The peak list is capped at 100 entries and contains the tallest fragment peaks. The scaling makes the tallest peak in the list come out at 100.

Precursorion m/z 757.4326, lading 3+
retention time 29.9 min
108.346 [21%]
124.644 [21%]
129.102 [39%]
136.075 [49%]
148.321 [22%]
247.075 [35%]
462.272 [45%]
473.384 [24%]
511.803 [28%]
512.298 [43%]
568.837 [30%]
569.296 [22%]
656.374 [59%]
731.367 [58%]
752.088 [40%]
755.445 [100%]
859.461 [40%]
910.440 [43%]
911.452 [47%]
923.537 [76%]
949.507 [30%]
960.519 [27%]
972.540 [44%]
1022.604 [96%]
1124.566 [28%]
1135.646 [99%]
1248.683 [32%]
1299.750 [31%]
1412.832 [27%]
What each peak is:
mz,ion
129.102,y1-H2O
136.075,immonium Y
462.272,b9^2
511.803,b10^2
656.374,b6
731.367,y6
755.445,b7
859.461,y7
923.537,b9
972.540,y8
1022.604,b10
1135.646,precursor^2
1248.683,y10
Top hit: RLGISEVPAVLYIKNNEVQK, probable
Mass error: -1.5 ppm
Intensity explained: 61%
Residues the ladder does not order: R1-E6, P8-A9, L11-Y12, N15-K20

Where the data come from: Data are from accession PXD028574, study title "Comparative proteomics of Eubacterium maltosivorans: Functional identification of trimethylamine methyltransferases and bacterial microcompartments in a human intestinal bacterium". Organism of origin: Eubacterium maltosivorans. Enzyme: trypsin. How were the spectra acquired? On Orbitrap Exploris 480, using HCD.